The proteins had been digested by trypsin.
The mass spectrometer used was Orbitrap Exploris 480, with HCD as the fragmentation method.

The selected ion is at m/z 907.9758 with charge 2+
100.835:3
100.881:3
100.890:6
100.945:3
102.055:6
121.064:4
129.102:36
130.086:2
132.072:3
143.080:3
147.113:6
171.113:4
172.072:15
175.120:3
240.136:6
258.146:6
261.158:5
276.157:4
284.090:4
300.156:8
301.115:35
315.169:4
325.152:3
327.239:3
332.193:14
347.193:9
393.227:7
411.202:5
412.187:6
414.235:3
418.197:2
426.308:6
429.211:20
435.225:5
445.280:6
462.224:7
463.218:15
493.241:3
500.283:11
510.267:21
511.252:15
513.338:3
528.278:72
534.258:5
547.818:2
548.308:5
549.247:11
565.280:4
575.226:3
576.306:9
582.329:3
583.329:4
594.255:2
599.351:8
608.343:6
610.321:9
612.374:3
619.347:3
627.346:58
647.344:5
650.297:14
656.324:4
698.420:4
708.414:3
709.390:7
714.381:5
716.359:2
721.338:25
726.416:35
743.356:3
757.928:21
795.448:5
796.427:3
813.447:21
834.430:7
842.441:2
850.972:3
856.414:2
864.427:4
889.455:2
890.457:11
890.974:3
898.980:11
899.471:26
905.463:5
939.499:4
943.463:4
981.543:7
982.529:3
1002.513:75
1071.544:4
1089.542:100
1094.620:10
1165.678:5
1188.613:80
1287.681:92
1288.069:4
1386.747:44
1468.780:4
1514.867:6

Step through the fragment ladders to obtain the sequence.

Neutral mass 1813.937 Da (precursor m/z 907.9758, 2+).

Reading from the C-terminal end, the y series starts at water plus a proton (19.018):
y1 147.113: +128.095 = K
y2 276.157: +129.044 = E
y3 347.193: +71.036 = A
y4 462.224: +115.031 = D
y5 549.247: +87.023 = S
y6 650.297: +101.050 = T
y7 721.338: +71.041 = A
y8 834.430: +113.092 = L/I
y9 905.463: +71.033 = A
y10 1002.513: +97.050 = P
y11 1089.542: +87.029 = S
y12 1188.613: +99.071 = V
y13 1287.681: +99.068 = V
y14 1386.747: +99.066 = V
Interval from the last y ion to the full peptide (MH+): 428.20 = residues left unassigned

b ladder, starting at 1.007 for a proton, read from the N-terminus:
b2 172.072: +171.065 = a gap that fits G + N (order open)
b3 301.115: +129.043 = E
b4 429.211: +128.096 = K
b5 528.278: +99.067 = V
b6 627.346: +99.068 = V
b7 726.416: +99.070 = V
b8 813.447: +87.031 = S
b10 981.543: +168.096 = a gap that fits A + P (order open)
b11 1094.620: +113.077 = L/I
b? 1468.780: +374.160 = residues left unassigned
The gap from the last b ion to the whole peptide (MH+, less water) is 328.15, which corresponds to residues left unassigned

These steps get as far as <171.065>EKVVVSPALATSDAEK, leaving the gaps open. Leu and Ile weigh the same, so both are written L.

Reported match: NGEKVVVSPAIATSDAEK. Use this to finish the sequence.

NG accounts for the 171.065 gap (calc. 171.064).
Whole peptide: calculated 1813.942 Da, measured 1813.937.

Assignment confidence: 90%
Peak annotations:
mz,ion
147.11,y1 +K
276.16,y2 +E
347.19,y3 +A
462.22,y4 +D
549.25,y5 +S
650.30,y6 +T
721.34,y7 +A
834.43,y8 +I
905.46,y9 +A
1002.51,y10 +P
1089.54,y11 +S
1188.61,y12 +V
1287.68,y13 +V
1386.75,y14 +V
1514.87,y15 +K
757.93,y15^2
850.97,y17^2 +GE
172.07,b2 +NG
301.12,b3 +E
429.21,b4 +K
528.28,b5 +V
627.35,b6 +V
726.42,b7 +V
813.45,b8 +S
981.54,b10 +PA
1094.62,b11 +I
547.82,b11^2
1165.68,b12 +A
583.33,b12^2
1468.78,b15 +TSD
129.10,y1-H2O
130.09,y1-NH3
258.15,y2-H2O
493.24,y10-NH3^2
1071.54,y11-H2O
842.44,y17-NH3^2
284.09,b3-NH3
411.20,b4-H2O
412.19,b4-NH3
510.27,b5-H2O
511.25,b5-NH3
610.32,b6-NH3
708.41,b7-H2O
709.39,b7-NH3
795.45,b8-H2O
796.43,b8-NH3
500.28,a5
599.35,a6
698.42,a7
898.98,p-H2O^2
899.47,p-NH3^2
315.17,int. GEK
327.24,int. KVV
414.24,int. GEKV
426.31,int. KVVV
102.06,imm. E